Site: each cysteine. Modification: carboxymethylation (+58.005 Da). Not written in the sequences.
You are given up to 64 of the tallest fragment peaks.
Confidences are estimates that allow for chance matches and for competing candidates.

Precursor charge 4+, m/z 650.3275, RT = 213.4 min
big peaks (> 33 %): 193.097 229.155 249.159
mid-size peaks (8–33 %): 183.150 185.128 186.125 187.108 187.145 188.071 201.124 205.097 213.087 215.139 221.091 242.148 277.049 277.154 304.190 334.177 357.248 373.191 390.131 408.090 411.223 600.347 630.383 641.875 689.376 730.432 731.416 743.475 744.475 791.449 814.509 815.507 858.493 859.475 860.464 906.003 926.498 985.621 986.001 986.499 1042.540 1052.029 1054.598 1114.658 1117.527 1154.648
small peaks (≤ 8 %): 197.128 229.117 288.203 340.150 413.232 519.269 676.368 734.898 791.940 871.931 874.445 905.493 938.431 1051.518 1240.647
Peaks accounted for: 229.155 y2, 357.248 y3, 1154.648 y9, 641.875 y10^2+, 734.898 y12^2+, 791.449 y13^2+, 905.493 y15^2+, 986.001 y16^2+, 1051.518 y17^2+, 277.154 b2, 334.177 b3, 1042.540 y17-H2O^2+, 249.159 a2, 390.131 internal CDL, 408.090 internal MCD, 413.232 internal HFK, 906.003 y15^2+ 13C, 986.499 y16^2+ 13C
Likeliest peptide: YLGYMCDLLADKPYRPHFKPL
Estimated confidence: very strong
Mods: only the fixed ones
Cleavages seen: 11 of 20
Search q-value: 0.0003
Termini: one end was not made by the enzyme
Residues whose order the peaks leave open: Y1-L2, D7-L8, A10-D11, P13-F18, P20-L21

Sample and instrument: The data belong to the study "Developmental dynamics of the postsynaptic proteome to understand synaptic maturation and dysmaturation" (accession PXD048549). Species in the dataset: Callithrix jacchus and Mus musculus. Conditions of this sample: health: normal; time: adult; extract: postsynaptic density fraction. Proteins were subjected to digestion with trypsin. Fragment spectra were generated by HCD and measured on Q Exactive HF-X.